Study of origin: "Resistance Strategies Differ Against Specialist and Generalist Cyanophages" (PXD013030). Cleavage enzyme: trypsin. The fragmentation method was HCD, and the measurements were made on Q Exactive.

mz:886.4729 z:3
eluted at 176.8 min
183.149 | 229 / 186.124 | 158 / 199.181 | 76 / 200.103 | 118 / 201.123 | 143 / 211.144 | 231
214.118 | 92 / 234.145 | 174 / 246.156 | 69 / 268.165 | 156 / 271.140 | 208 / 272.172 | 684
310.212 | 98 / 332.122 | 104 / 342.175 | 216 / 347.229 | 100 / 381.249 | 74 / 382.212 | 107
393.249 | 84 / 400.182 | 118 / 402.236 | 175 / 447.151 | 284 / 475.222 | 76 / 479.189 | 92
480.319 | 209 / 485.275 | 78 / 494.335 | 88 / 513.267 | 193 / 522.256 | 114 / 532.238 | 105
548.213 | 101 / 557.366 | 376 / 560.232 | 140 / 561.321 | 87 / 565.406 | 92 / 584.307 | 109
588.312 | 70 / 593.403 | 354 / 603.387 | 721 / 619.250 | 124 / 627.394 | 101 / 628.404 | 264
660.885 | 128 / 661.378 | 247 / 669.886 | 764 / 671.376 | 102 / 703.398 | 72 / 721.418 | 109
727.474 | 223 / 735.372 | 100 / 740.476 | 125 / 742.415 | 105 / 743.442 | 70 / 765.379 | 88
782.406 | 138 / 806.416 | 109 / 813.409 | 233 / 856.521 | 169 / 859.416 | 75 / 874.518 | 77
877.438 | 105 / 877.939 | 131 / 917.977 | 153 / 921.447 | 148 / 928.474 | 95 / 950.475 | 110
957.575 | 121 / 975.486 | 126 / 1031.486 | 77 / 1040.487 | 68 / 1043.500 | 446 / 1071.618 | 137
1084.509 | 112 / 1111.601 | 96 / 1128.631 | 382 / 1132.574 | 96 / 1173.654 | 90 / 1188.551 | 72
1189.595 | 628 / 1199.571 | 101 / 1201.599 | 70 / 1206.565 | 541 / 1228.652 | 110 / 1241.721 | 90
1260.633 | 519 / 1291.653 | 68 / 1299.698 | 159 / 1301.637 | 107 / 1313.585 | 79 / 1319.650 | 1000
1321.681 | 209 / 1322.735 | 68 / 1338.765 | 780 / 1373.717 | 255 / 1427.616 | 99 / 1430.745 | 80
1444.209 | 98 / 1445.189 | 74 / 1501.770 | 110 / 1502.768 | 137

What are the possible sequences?
KSLGGEVAGEDYLPLGNTEVAPIISK (prob. 0.99)

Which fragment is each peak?
- 234.145: y2
- 268.165: internal PLG
- 347.229: y3
- 381.249: internal LPLG
- 382.212: internal PLGN
- 522.256: b11++
- 557.366: y5
- 628.404: y6
- 660.885: y13-H2O++
- 661.378: y13-NH3++
- 669.886: y13++
- 671.376: b7
- 727.474: y7
- 742.415: b8
- 782.406: b9-NH3
- 856.521: y8
- 928.474: b10
- 957.575: y9
- 1043.500: b11
- 1071.618: y10
- 1111.601: y11-NH3
- 1128.631: y11
- 1188.551: b12-H2O
- 1206.565: b12
- 1241.721: y12
- 1291.653: a13
- 1301.637: b13-H2O
- 1319.650: b13
- 1338.765: y13